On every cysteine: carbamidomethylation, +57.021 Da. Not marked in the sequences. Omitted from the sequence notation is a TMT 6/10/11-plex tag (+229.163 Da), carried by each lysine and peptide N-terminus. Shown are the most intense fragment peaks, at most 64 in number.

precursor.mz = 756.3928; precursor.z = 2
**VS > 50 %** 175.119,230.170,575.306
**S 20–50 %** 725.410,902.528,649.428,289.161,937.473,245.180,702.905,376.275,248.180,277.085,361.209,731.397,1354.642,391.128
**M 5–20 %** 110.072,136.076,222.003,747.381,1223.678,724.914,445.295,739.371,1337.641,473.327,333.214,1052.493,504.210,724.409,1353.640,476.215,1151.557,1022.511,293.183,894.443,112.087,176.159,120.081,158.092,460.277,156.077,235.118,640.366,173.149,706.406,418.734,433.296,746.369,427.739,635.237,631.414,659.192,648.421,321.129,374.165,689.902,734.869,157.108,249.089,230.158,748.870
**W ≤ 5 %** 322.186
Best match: MVDGVYQVTDR
How sure: 99%
Modifications: only the fixed ones; Molecular formula: C62[13C]4H107N16[15N]O21S; Error: +3.8 ppm; Explained intensity: 42%; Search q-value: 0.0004; Order taken from the database: G4-V5, V8-D10
Fragment matches:
* 175.119 = y1
* 230.170 = tag ion
* 575.306 = b3
* 937.473 = y8
* 361.209 = b1
* 731.397 = b5
* 136.076 = imm. Y
* 747.381 = precursor-H2O^2
* 1337.641 = b10
* 333.214 = a1
* 1052.493 = y9
* 1151.557 = y10
* 1022.511 = b7
* 894.443 = b6
* 112.087 = imm. R-NH3
* 158.092 = y1-NH3
* 460.277 = b2
* 374.165 = y3-NH3
* 157.108 = y1-H2O

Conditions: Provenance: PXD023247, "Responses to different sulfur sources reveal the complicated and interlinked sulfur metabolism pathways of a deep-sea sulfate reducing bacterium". The sample was sourced from Oceanidesulfovibrio marinus. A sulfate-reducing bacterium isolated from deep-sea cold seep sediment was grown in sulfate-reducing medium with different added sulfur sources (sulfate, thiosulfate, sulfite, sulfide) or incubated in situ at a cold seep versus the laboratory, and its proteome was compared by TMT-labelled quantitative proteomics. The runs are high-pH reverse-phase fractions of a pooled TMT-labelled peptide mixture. The sample: run type: fraction series; strain: CS1; material: cells. Digestion enzyme: trypsin. Tandem mass spectra were obtained on Q Exactive Plus by means of HCD fragmentation.